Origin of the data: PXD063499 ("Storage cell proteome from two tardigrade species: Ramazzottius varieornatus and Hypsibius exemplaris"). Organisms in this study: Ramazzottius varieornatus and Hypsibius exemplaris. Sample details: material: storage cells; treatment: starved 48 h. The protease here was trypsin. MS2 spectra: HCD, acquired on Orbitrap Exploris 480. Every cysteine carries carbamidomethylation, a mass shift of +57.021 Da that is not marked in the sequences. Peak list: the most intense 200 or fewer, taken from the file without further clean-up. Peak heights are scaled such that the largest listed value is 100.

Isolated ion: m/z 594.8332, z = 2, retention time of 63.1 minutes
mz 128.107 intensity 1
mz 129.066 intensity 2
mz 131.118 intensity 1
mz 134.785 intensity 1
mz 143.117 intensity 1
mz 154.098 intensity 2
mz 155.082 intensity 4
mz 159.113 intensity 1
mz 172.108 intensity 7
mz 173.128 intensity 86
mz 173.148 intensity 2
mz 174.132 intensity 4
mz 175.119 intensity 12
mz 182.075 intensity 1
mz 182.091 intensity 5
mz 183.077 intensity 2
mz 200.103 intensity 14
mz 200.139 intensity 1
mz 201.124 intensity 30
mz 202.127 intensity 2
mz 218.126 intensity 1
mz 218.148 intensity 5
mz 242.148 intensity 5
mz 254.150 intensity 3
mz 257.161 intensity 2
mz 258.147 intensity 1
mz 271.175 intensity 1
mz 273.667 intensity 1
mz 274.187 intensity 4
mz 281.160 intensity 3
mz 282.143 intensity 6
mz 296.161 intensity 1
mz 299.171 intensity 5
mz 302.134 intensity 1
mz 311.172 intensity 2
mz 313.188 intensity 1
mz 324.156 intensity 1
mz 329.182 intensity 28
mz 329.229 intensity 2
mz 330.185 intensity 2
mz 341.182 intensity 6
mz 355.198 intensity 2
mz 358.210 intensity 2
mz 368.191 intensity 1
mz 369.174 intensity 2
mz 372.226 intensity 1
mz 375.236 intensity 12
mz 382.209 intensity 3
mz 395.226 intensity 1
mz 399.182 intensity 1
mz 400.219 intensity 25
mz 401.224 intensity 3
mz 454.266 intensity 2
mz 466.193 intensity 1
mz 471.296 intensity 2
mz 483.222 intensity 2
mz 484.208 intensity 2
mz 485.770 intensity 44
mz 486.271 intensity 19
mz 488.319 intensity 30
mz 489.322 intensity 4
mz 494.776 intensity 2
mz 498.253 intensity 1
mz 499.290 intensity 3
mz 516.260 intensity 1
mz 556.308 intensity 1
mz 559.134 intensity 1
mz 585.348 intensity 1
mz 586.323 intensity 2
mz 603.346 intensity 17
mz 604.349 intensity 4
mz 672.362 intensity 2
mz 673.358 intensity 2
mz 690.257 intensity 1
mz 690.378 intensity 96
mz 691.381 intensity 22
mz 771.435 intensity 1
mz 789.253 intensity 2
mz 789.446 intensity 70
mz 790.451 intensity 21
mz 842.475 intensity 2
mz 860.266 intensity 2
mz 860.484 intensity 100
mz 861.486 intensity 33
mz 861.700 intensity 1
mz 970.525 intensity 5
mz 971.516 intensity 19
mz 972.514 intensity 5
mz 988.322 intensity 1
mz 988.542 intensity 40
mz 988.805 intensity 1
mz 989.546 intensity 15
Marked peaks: 175.119 y1, 274.187 y2, 375.236 y3, 488.319 y4, 603.346 y5, 690.378 y6, 789.446 y7, 395.226 y7++, 860.484 y8, 988.542 y9, 494.776 y9++, 201.124 b2, 329.182 b3, 400.219 b4, 499.290 b5, 586.323 b6, 257.161 y2-NH3, 358.210 y3-NH3, 471.296 y4-NH3, 672.362 y6-H2O, 771.435 y7-H2O, 842.475 y8-H2O, 970.525 y9-H2O, 971.516 y9-NH3, 485.770 y9-H2O++, 311.172 b3-H2O, 382.209 b4-H2O, 173.128 a2, 372.226 a4, 172.108 internal-QA-CO, 200.103 internal-QA, 242.148 internal-LQ, 258.147 internal-AVS, 299.171 internal-QAV, 302.134 internal-VSD, 313.188 internal-LQA, 174.132 a2 iso1, 202.127 b2 iso1, 330.185 b3 iso1, 401.224 b4 iso1, 486.271 y9-H2O++ iso1, 489.322 y4 iso1, 604.349 y5 iso1, 691.381 y6 iso1, 790.451 y7 iso1, 861.486 y8 iso1, 972.514 y9-NH3 iso1, 989.546 y9 iso1
Assignment: SLQAVSDITVR
Confidence: high
Also possible: none found
Chemical formula: C50H89N15O18
Calculated mass: 1187.6510 Da
Mass error: +0.7 ppm
Matched intensity: 91%
Bond coverage: 9 of 10
Residues whose order the peaks leave open: S1-L2